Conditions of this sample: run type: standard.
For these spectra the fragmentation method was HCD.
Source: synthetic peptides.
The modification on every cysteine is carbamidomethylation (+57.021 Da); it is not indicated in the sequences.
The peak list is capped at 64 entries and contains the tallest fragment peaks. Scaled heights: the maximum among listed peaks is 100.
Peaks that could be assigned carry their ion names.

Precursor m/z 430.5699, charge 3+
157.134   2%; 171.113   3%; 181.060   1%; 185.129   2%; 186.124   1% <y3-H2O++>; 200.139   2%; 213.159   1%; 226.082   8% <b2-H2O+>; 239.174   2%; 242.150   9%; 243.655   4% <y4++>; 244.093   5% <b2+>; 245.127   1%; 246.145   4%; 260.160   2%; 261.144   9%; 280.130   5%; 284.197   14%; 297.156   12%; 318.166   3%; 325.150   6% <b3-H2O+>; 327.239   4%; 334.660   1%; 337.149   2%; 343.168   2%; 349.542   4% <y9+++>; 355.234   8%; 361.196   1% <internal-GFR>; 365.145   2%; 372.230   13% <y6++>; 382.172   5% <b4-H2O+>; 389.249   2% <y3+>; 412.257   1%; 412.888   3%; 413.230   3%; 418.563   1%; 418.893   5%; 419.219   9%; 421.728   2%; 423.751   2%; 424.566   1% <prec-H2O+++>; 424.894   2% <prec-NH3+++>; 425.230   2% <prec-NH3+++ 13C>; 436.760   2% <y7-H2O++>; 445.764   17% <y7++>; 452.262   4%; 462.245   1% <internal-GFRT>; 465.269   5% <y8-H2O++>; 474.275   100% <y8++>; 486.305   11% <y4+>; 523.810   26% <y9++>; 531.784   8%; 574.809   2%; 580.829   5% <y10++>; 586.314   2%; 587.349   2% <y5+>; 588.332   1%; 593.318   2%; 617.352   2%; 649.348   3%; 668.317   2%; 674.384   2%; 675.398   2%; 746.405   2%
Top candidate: ENVGFRTPTIR (firm)
Precursor mass error: -0.7 ppm
Explained intensity: 60%
Precursor neutral mass: 1288.688 Da
Order not fixed by the main ion series: T9-R11